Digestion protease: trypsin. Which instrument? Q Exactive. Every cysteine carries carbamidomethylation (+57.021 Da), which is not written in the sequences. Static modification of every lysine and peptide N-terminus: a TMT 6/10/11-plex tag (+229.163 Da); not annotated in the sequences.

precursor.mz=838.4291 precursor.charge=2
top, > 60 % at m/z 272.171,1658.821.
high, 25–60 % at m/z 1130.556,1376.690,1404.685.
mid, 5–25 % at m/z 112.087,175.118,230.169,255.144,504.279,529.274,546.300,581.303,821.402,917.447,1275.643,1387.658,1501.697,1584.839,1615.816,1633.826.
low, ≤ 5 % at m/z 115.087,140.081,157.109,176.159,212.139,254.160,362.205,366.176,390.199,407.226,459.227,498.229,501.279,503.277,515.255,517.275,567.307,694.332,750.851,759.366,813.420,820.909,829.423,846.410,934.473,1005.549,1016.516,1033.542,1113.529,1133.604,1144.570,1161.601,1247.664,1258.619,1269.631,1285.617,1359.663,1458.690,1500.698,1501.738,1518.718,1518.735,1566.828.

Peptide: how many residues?
12 residues in total.

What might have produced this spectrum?
#1 CRPGYAVQNEPR (almost certain)

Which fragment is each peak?
y1 +R (175.118), y2 +P (272.171), y4 +NE (515.255), y7 +AVQ (813.420), y10 +PGY (1130.556), b1 +C (390.199), b2 +R (546.300), b6 (934.473), b7 +V (1033.542), b7++ (517.275), b8 +Q (1161.601), b8++ (581.303), b9 +N (1275.643), b10 +E (1404.685), b11 +P (1501.738), y1-H2O (157.109), y2-H2O (254.160), y2-NH3 (255.144), y4-NH3 (498.229), y10-NH3 (1113.529), y11-NH3 (1269.631), b2-NH3 (529.274), b5-NH3 (846.410), b6-NH3 (917.447), b6-NH3++ (459.227), b7-NH3 (1016.516), b8-NH3 (1144.570), b9-NH3 (1258.619), b10-NH3 (1387.658), b10-NH3++ (694.332), a1 (362.205), a7 (1005.549), a8 (1133.604), a10 (1376.690), p-H2O++ (829.423), imm(R-NH3) (112.087), whole tag (230.169)

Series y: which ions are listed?
y1, y2, y4, y7 and y10.

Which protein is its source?
Uncharacterized protein (NEMVEDRAFT_v1g224395, A7TA59), residues 3 to 14.

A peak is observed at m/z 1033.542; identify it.
The ion at m/z 1033.542 is b7, corresponding to the first 7 residues (CRPGYAV), charge 1+.